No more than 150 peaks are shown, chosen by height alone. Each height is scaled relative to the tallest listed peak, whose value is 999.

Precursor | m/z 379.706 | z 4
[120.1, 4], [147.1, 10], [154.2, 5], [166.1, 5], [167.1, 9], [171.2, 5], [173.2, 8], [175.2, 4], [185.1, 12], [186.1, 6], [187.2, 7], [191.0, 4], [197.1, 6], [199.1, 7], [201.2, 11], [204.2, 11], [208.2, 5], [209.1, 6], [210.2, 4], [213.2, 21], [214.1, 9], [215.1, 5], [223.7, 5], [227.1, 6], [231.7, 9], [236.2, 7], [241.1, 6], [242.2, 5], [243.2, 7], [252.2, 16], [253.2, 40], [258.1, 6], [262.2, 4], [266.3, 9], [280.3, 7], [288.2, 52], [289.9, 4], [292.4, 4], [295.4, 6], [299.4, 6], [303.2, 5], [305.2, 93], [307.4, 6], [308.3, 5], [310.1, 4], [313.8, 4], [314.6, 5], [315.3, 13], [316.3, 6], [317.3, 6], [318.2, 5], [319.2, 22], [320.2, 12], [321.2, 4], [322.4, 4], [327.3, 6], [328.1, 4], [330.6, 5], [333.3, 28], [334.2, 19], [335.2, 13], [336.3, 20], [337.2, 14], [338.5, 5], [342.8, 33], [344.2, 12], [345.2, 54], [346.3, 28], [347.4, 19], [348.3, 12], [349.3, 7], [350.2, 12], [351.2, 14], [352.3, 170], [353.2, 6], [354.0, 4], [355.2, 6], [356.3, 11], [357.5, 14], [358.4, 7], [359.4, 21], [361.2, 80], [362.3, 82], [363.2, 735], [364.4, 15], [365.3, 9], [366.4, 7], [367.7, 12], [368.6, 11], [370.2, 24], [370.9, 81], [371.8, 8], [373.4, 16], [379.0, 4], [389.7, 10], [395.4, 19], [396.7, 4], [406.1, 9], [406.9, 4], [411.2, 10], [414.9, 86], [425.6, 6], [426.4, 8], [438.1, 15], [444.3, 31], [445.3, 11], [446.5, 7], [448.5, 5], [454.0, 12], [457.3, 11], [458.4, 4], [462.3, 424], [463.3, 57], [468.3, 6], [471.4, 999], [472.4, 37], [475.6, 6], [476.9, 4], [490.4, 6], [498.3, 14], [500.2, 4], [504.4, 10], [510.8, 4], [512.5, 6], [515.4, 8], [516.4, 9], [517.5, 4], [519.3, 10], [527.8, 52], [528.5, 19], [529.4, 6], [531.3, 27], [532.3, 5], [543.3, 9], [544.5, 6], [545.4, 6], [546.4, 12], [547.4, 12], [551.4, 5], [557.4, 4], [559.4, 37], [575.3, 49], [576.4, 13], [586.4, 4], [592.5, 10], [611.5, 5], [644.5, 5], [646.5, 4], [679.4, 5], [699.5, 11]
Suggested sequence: NKLDKDNIIEEGK
Confidence: 99%
Competing matches: none in contention
Theoretical neutral mass: 1514.7940 Da
Bonds covered: 4 of 12
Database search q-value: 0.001
Neutral mass: 1514.795 Da
Residues the ladder does not order: N1-N7, E11-K13
Annotation:
mz,ion
288.2,y5++
333.3,y3+
352.3,b9+++
414.9,b7++
444.3,y4-H2O+
445.3,y4-H2O+ M+1
462.3,y4+
463.3,y4+ M+1
471.4,b4+ or b8++
527.8,b9++
575.3,y5+
576.4,y5+ M+1

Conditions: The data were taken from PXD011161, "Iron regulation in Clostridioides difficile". The sample was sourced from Clostridioides difficile 050-P50-2011. Sample conditions: material: cells (cytoplasmic proteome); genotype: wild type; treatment: high iron; dose: 15 µM iron; time: exponential growth phase; medium: Clostridium difficile minimal medium (CDMM). Proteins were cut into peptides with trypsin. Fragmentation by CID; spectra measured on LTQ Orbitrap Elite. Fragment tolerance: 0.5 m/z.